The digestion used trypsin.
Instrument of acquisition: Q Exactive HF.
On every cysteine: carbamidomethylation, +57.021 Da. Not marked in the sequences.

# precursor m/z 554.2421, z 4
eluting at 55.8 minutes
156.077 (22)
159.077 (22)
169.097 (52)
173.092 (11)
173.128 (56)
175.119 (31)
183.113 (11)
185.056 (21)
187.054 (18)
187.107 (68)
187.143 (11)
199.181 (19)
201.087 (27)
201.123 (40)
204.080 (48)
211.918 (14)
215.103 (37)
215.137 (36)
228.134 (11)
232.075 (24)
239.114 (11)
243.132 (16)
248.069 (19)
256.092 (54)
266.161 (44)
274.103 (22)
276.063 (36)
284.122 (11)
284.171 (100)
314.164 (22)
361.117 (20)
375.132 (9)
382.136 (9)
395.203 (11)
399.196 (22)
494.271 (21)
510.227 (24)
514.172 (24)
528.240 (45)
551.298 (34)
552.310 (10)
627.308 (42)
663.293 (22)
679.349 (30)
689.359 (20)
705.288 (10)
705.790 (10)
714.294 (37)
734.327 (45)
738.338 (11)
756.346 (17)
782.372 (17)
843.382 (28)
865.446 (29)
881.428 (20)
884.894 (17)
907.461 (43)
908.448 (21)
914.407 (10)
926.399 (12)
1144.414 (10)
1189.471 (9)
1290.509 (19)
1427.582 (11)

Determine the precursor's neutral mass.
Result 2212.939 Da; calc: (m/z − 1.00728) × 4.

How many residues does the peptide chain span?
The peptide has 19 residues.

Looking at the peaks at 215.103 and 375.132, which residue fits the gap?
The residue matching the gap of 160.029 is cysteine (C) with carbamidomethylation, residue mass 160.031.

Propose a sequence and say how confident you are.
  VDCAELVHTCDASEVEDHK (prob. 99%)

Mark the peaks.
284.171 → y2
399.196 → y3
528.240 → y4
627.308 → y5
756.346 → y6
843.382 → y7
914.407 → y8
1189.471 → y10
1290.509 → y11
1427.582 → y12
714.294 → y12++
884.894 → y15++
215.103 → b2
375.132 → b3
266.161 → y2-H2O
510.227 → y4-H2O
738.338 → y6-H2O
705.288 → y12-H2O++
705.790 → y12-NH3++
187.107 → a2
256.092 → internal DAS-H2O
274.103 → internal DAS
361.117 → internal CAE
382.136 → internal EDH
514.172 → internal HTCD

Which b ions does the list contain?
b2 and b3.